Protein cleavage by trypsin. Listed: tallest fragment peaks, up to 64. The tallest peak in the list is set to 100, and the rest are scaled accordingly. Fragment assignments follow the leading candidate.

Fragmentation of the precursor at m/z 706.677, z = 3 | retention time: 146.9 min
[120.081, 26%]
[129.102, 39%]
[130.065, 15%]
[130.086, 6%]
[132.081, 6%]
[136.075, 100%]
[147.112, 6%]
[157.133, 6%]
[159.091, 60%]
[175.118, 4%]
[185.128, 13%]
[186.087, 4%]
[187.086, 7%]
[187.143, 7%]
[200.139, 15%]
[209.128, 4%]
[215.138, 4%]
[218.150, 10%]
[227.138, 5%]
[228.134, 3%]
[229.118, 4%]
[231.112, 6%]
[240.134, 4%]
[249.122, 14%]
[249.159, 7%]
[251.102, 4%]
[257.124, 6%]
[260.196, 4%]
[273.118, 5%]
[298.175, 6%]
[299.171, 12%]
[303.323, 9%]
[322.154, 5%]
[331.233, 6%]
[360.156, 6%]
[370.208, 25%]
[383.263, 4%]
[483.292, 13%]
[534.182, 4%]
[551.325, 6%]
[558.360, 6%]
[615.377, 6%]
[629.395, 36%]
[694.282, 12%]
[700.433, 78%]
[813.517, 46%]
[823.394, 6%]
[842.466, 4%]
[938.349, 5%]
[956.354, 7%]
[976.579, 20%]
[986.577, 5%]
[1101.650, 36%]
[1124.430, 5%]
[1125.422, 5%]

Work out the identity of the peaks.
  147.112 y1 +K
  218.150 y2 +A
  331.233 y3 +I
  558.360 y5 +NL
  629.395 y6 +A
  700.433 y7 +A
  813.517 y8 +I
  976.579 y9 +Y
  956.354 b8
  129.102 y1-H2O
  130.086 y1-NH3
  200.139 y2-H2O
  360.156 b3-H2O
  694.282 b6-H2O
  938.349 b8-H2O
  1124.430 b9-H2O
  1125.422 b9-NH3
  249.122 a2
  157.133 internal IA-CO
  185.128 internal IA
  186.087 internal AN
  228.134 internal NL
  257.124 internal AAN
  273.118 internal TGN
  299.171 internal ANL
  370.208 internal IAAN
  120.081 imm. F
  136.075 imm. Y
  159.091 imm. W

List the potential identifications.
EFTGNYDEWYIAANLIAK
Est. probability: 99%

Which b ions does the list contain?
b8.

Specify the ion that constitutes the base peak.
For m/z 136.075, the assignment is imm. Y: the immonium ion of tyrosine.

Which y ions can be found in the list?
y1, y2, y3, y5, y6, y7, y8 and y9.